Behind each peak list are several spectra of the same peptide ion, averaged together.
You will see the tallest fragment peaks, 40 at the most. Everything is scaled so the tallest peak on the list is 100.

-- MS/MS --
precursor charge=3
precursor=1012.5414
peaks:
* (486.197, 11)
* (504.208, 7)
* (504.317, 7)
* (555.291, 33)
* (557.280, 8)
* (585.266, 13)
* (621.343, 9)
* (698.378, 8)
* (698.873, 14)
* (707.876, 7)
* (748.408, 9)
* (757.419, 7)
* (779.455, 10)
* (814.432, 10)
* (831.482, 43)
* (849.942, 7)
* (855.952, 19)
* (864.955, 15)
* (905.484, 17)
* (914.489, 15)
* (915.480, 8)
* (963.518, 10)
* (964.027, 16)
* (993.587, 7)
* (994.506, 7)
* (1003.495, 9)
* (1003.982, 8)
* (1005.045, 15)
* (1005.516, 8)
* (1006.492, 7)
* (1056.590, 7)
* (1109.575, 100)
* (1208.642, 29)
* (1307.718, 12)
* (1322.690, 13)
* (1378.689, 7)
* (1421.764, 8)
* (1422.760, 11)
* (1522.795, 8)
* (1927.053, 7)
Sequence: LVHRDPLPGAQ[Deamidated]QTVNTVVPPSLSAHC[Carbamidomethyl]LK
Estimated confidence: 45%
Not ruled out: LVHRDPLPGAQQ[Deamidated]TVNTVVPPSLSAHC[Carbamidomethyl]LK [45%]
The doubt is over which residue is modified.
Protein: Magnesium-transporting ATPase, P-type 1 (mgtA, P0ABB8)
Ions assigned for the first candidate:
mz,ion
555.29,y10++
557.28,y4
621.34,b5
698.87,b13-H2O++
707.88,b13++
748.41,b14-H2O++
757.42,b14++
814.43,b15++
831.48,b7
855.95,b16-H2O++
864.96,b16++
905.48,b17-H2O++
914.49,b17++
915.48,y8
964.03,b18++
994.51,y9-H2O
1056.59,b10
1109.58,y10
1208.64,y11
1307.72,y12
1522.80,y14
1927.05,b18

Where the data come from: Organism: Escherichia coli. Peptide fragmentation: HCD.